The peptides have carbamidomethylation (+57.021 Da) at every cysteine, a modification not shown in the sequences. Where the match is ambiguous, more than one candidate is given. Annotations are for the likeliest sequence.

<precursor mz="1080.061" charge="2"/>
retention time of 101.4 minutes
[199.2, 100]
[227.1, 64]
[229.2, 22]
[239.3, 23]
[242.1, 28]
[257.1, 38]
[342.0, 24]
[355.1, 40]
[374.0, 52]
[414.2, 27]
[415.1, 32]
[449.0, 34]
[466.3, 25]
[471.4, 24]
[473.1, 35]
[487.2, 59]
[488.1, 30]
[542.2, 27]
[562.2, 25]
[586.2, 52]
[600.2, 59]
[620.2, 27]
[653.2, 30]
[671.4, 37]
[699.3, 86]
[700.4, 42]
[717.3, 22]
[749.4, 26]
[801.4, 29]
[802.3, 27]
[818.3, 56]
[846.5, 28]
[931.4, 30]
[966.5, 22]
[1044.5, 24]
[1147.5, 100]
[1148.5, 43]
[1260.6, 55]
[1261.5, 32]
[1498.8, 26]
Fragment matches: b2 +IL = 227.1 | b3 +D = 342.0 | b4 +E = 471.4 | b5 +E = 600.2 | b6 +V = 699.3 | b7 +F = 846.5 | b10 +EGD = 1147.5 | b11 +I = 1260.6 | b13-H2O = 1498.8 | a2 = 199.2 | a7 = 818.3 | b6 13C = 700.4 | b10 13C = 1148.5 | b11 13C = 1261.5
Possible peptides:
1. ILDEEVFEGDIQQLLIIGD, probability 0.70
2. another sequence or form, probability 0.30

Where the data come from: Peptides were produced with trypsin as the protease. Acquired with HCD fragmentation. The fragment scans are low resolution (about ±0.5 m/z).